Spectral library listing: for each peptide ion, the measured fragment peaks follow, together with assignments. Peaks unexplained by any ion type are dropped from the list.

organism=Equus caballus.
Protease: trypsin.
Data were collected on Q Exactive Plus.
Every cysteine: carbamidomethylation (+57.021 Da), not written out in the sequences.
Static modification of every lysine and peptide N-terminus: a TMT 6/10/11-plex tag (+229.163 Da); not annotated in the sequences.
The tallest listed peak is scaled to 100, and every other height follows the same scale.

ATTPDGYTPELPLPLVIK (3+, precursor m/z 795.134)
```
102.055 : 14 <imm(E)>
136.075 : 97 <imm(Y)>
230.170 : 100 <cleaved tag>
301.207 : 17 <b1>
310.211 : 19 <internal PLV>
328.151 : 13 <internal TPE>
340.187 : 24 <internal PEL>
376.274 : 50 <y1>
399.783 : 18 <y5²⁺>
489.357 : 43 <y2>
503.298 : 32 <b3>
588.427 : 34 <y3>
715.372 : 18 <b5>
772.393 : 32 <b6>
798.559 : 62 <y5>
911.646 : 13 <y6>
935.454 : 33 <b7>
1008.694 : 28 <y7>
1018.495 : 17 <b8-H2O>
1036.508 : 46 <b8>
1262.601 : 20 <b10>
```
Estimated confidence: 0.99

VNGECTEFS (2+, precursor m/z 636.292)
```
102.055 : 23 <imm(E)>
120.081 : 100 <imm(F)>
133.043 : 20 <imm(C(cam))>
230.170 : 56 <cleaved tag>
235.107 : 3 <y2-H2O>
253.118 : 11 <y2>
301.246 : 8 <a1>
329.238 : 12 <b1>
443.281 : 7 <b2>
500.302 : 13 <b3>
601.352 : 6 <a4>
629.345 : 23 <b4>
761.380 : 6 <a5>
789.375 : 10 <b5>
862.423 : 5 <a6>
872.412 : 6 <b6-H2O>
890.419 : 7 <b6>
991.470 : 8 <a7>
1019.465 : 14 <b7>
```
Estimated confidence: 0.99

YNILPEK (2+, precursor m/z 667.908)
```
102.055 : 7 <imm(E)>
136.076 : 13 <imm(Y)>
230.170 : 100 <cleaved tag>
365.238 : 8 <a1>
376.275 : 27 <y1>
393.231 : 14 <b1>
505.318 : 3 <y2>
507.275 : 24 <b2>
592.365 : 13 <a3>
602.370 : 45 <y3>
620.360 : 21 <b3>
659.396 : 5 <precursor-NH3²⁺>
715.455 : 11 <y4>
733.445 : 20 <b4>
959.529 : 3 <b6>
```
Estimated confidence: 0.90
Other contenders: YNLLPEK (confidence 0.05)